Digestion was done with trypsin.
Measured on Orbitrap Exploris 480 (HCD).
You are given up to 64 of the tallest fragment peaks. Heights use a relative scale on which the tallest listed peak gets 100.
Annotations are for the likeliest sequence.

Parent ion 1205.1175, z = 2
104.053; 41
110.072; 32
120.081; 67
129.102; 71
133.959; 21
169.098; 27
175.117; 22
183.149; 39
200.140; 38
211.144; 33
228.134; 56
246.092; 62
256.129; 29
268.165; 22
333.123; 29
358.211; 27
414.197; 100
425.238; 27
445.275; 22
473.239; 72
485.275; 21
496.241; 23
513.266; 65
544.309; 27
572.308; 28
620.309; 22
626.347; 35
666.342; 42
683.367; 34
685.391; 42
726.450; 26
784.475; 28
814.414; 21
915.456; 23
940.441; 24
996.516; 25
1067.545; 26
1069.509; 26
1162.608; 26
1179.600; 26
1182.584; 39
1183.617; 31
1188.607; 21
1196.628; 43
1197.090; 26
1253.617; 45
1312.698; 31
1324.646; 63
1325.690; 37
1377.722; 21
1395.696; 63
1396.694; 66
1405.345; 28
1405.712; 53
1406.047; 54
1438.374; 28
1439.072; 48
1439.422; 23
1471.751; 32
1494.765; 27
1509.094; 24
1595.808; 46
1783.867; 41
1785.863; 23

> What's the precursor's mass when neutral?
Result 2408.220 Da; calc: (m/z − 1.00728) × 2.

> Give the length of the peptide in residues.
24 residues in total.

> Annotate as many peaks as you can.
104.053 = M immonium, 120.081 = F immonium, 129.102 = y1-H2O, 200.140 = a2, 228.134 = b2, 414.197 = b4, 485.275 = a5, 496.241 = b5-NH3, 513.266 = b5, 626.347 = b6, 666.342 = b7-NH3, 683.367 = b7, 814.414 = b8, 915.456 = b9, 940.441 = y9, 996.516 = b10-H2O, 1067.545 = b11-H2O, 1069.509 = y10, 1182.584 = y11, 1253.617 = y12, 1324.646 = y13, 1395.696 = y14, 1396.694 = y14 isotope, 1494.765 = y15, 1595.808 = y16, 1783.867 = y18

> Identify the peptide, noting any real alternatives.
1. NIADVLGMTVAAALECFSAEKGAK, probability 99%

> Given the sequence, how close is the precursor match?
We calculate m/z 1205.1113, so the error is +5.2 ppm.